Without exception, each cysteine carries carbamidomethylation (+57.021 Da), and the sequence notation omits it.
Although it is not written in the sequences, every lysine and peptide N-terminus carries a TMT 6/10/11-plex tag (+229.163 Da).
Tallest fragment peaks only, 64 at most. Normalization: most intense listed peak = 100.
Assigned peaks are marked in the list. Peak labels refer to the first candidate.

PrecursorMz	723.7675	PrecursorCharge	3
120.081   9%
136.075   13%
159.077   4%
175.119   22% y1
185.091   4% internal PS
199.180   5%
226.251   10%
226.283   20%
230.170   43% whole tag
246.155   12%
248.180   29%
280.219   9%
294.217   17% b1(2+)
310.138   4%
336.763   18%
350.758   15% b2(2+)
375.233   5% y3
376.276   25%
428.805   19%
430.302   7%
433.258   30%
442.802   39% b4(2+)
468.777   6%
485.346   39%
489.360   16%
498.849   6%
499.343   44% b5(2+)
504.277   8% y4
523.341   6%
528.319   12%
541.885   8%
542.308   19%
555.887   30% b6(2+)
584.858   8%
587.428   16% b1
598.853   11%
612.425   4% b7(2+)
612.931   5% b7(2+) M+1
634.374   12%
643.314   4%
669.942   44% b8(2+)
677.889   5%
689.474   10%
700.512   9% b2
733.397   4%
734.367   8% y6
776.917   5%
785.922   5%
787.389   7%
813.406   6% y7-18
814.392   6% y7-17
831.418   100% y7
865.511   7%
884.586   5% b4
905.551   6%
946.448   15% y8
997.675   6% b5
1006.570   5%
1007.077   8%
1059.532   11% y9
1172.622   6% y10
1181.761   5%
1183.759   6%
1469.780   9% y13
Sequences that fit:
#1 KLPSLLLDPTEETVR [near certain, 99%]
Modifications: only the fixed ones
Formula: C92[13C]8H171N21[15N]2O29
Calculated monoisotopic mass: 2168.2822 Da
Share of listed intensity explained: 52%
From protein: Transcription factor E2F6 (E2F6, O75461)
Location: 9-23
Protein's organism: Homo sapiens
Neutral mass: 2168.281 Da

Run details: Taxonomy: Homo sapiens. Sample conditions: strain: SaOS-2; material: osteosarcoma cells; tmt mix: MST4 overexpression and empty vector control, three replicates each. The digesting enzyme was trypsin. Note that the data were acquired on Orbitrap Fusion with HCD fragmentation.